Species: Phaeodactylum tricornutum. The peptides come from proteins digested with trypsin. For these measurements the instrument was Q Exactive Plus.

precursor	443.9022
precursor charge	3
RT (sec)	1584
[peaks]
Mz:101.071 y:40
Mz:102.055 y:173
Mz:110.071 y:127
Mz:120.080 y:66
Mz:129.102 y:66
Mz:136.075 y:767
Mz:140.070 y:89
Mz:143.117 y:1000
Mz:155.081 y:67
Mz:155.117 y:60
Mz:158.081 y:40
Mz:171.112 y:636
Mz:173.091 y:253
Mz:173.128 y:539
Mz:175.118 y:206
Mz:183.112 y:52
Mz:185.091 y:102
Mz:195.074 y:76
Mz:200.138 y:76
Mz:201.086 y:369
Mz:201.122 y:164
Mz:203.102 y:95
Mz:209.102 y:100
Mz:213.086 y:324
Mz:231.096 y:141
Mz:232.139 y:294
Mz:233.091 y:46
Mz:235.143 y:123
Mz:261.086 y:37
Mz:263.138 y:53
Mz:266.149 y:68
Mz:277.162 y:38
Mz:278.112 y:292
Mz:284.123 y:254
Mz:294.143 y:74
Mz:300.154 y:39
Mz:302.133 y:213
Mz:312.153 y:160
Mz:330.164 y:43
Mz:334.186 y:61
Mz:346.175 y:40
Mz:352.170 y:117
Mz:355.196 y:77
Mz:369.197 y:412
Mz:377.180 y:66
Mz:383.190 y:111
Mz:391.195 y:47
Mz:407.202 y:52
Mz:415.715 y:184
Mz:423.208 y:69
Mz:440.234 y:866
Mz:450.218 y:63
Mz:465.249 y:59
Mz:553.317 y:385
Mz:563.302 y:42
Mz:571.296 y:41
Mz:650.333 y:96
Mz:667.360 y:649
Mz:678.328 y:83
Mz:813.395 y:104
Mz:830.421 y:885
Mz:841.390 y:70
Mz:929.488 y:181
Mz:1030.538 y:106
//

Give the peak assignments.
175.12 (y1), 232.14 (y2), 369.20 (y3), 440.23 (y4), 553.32 (y5), 277.16 (y5^2+), 667.36 (y6), 334.19 (y6^2+), 830.42 (y7), 415.72 (y7^2+), 929.49 (y8), 465.25 (y8^2+), 1030.54 (y9), 171.11 (b2), 300.15 (b3), 352.17 (y3-NH3), 423.21 (y4-NH3), 650.33 (y6-NH3), 813.40 (y7-NH3), 407.20 (y7-NH3^2+), 383.19 (b4-H2O), 143.12 (a2), 173.09 (int(AE-CO)), 173.13 (int(TV-CO)), 183.11 (int(TV-H2O)), 201.09 (int(AE)), 201.12 (int(TV)), 203.10 (int(ET-CO)), 209.10 (int(AH)), 213.09 (int(ET-H2O)), 231.10 (int(ET)), 235.14 (int(VY-CO)), 263.14 (int(VY)), 278.11 (int(YN)), 284.12 (int(AET-H2O)), 302.13 (int(AET)), 312.15 (int(ETV-H2O)), 330.16 (int(ETV)), 377.18 (int(VYN)), 391.20 (int(YNI)), 102.06 (immonium E), 110.07 (immonium H), 136.08 (immonium Y)

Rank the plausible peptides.
* VAETVYNIAHGR: 99%

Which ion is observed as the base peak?
The ion at m/z 143.117 is a2, corresponding to the first 2 residues (VA), charge 1+, minus CO.

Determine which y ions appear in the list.
y1, y2, y3, y4, y5, y6, y7, y8 and y9.

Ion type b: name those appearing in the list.
b2 and b3.

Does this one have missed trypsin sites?
Missed sites: 0.